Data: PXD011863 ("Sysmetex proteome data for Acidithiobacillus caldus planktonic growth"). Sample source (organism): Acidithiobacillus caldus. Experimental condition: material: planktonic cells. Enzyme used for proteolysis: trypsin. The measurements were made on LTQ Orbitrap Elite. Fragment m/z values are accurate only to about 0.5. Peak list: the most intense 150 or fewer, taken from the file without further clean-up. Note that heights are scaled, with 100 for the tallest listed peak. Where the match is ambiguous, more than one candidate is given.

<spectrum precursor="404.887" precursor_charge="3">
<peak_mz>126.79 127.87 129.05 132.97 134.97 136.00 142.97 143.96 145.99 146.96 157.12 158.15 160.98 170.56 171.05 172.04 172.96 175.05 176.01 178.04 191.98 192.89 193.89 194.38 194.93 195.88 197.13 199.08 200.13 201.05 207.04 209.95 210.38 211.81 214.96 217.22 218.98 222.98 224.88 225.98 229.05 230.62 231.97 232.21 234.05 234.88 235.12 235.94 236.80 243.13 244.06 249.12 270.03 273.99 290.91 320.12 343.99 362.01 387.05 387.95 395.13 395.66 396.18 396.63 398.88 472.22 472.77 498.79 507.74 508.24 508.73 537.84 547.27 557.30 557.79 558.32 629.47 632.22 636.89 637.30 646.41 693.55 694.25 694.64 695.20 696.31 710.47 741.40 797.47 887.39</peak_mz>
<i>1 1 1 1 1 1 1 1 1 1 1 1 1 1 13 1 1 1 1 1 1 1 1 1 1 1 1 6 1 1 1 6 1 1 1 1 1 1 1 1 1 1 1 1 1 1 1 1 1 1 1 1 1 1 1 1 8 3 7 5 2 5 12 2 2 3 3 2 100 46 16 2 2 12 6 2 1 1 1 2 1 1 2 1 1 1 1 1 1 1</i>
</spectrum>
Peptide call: VVAYNRHPEK
Match probability: 0.90
Other possibilities: n/a
Modifications: none | Formula: C54H85N17O15 | Backbone bonds with an ion: 4 of 9 | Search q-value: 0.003 | Neutral mass: 1211.639 Da | Residues the ladder does not order: Y4-N5, R6-K10
Ions assigned:
171.05 a2
199.08 b2
472.22 y7²⁺
507.74 y8²⁺
547.27 b5
557.30 y9²⁺